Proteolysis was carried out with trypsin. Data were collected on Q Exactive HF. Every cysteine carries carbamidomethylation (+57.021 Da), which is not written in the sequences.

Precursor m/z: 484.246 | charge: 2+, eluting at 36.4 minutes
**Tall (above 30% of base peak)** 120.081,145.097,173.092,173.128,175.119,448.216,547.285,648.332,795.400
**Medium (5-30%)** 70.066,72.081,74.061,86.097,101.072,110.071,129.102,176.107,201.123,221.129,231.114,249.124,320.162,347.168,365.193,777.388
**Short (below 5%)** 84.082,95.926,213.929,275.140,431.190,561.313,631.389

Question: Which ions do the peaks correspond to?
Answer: y1 +R = 175.119; y3 +GD = 347.168; y4 +T = 448.216; y5 +V = 547.285; y6 +T = 648.332; y7 +F = 795.400; b2 +TA = 173.092; b3 +F = 320.162; y4-17 = 431.190; y7-18 = 777.388; a1 = 74.061; a2 = 145.097; int TV-28 = 173.128; int TV = 201.123; int FT-28 = 221.129; int FT-18 = 231.114; int FT = 249.124; immonium V = 72.081; immonium F = 120.081

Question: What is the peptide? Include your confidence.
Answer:
1. TAFTVTGDR | 99%